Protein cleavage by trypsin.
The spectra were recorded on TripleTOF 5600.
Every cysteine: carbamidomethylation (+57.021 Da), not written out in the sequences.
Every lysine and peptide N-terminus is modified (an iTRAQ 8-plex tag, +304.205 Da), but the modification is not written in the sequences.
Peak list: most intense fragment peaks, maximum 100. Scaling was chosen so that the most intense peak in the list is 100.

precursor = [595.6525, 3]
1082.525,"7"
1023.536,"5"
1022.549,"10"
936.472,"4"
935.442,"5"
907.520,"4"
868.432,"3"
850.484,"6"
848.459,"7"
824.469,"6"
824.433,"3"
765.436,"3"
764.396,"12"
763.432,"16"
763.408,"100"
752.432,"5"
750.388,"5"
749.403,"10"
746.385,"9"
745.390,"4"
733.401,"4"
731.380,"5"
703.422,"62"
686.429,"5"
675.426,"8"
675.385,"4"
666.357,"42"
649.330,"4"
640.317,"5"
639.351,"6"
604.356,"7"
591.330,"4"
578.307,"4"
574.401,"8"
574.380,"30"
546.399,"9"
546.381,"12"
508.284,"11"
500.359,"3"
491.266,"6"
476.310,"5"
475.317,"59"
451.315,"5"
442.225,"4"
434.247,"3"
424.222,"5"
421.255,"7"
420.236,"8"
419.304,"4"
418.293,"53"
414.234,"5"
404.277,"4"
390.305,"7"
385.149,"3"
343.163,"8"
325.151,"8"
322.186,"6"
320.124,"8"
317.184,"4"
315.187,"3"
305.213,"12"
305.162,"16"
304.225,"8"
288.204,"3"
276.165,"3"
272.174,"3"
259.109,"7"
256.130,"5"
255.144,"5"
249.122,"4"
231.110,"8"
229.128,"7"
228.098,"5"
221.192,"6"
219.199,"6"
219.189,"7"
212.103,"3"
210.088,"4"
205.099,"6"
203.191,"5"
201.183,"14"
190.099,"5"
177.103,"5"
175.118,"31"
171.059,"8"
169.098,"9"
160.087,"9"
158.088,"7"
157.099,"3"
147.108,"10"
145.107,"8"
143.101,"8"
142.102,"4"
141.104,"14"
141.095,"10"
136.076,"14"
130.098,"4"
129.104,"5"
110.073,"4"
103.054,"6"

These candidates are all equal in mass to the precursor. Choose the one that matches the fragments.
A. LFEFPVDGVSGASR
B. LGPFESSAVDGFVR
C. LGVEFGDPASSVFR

Candidate C, LGVEFGDPASSVFR. How many b and y ions does each candidate match? 3 for A, 6 for B and 15 for C.

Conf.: confident
Assignments: 763.408 y7 | 703.422 b4 | 475.317 b2 | 418.293 b1 | 666.357 y6 | 175.118 y1 | 574.380 b3 | 305.162 y2-NH3 | 141.104 internal PA-CO | 305.213 whole tag | 508.284 y4 | 1022.549 b7 | 169.098 internal PA | 746.385 y7-NH3 | 546.399 a3 | 343.163 internal PASS | 320.124 internal FGD | 1082.525 y10 | 390.305 a1 | 421.255 y3 | 491.266 y4-NH3 | 322.186 y2 | 850.484 b5 | 935.442 y9 | 256.130 internal PAS | 649.330 y6-NH3 | 745.390 y7-H2O | 907.520 b6 | 442.225 internal PASSV